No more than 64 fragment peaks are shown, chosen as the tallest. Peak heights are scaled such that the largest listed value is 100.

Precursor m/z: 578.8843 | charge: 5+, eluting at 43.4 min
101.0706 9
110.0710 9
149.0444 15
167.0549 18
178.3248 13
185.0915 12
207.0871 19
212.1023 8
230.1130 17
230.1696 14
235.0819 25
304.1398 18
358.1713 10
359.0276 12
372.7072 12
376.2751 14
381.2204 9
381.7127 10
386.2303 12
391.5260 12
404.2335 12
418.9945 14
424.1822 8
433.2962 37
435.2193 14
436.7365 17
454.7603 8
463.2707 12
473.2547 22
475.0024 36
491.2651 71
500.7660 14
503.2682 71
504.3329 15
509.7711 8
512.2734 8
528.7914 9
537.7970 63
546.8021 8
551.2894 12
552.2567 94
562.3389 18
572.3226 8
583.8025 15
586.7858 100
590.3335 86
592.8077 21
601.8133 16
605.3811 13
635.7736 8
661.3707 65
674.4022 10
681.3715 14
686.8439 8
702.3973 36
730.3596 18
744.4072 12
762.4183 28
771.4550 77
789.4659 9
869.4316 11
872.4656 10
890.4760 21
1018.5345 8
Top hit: [+229.1629]-SSSVATQQTTLSSIPS[+79.9663]HPS[+79.9663]TAGK[+229.1629] [fairly confident, 95%]
PTMs: a TMT 6/10/11-plex tag on the N-terminus, phosphorylation on S16, phosphorylation on S19 and a TMT 6/10/11-plex tag on K23
Calculated monoisotopic mass: 2889.3928 Da
Precursor mass error: -2.7 ppm
Matched intensity: 54%
Backbone bonds with an ion: 13 of 22
Neutral mass: 2889.385 Da
Explained peaks: 101.0706 [immonium Q] | 110.0710 [immonium H] | 212.1023 [TQ-H2O internal] | 230.1130 [TQ internal] | 230.1696 [whole tag] | 358.1713 [TQQ internal] | 376.2751 [y1] | 404.2335 [b2] | 424.1822 [y9 3+] | 433.2962 [y2] | 435.2193 [y6 2+] | 454.7603 [y7-H3PO4 2+] | 463.2707 [a3] | 473.2547 [b3-H2O] | 491.2651 [b3] | 504.3329 [y3] | 562.3389 [a4] | 572.3226 [b4-H2O] | 586.7858 [y9-H3PO4 2+] | 590.3335 [b4] | 605.3811 [y4] | 635.7736 [y9 2+] | 661.3707 [b5] | 674.4022 [y5-H3PO4] | 686.8439 [y11-H3PO4 2+] | 730.3596 [y12-H3PO4 2+] | 744.4072 [b6-H2O] | 762.4183 [b6] | 771.4550 [y6-H3PO4] | 869.4316 [y6] | 872.4656 [b7-H2O] | 890.4760 [b7] | 1018.5345 [b8]

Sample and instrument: Organism(s): Mus musculus. The digesting enzyme was trypsin. The experiment used Orbitrap Fusion Lumos as its mass spectrometer.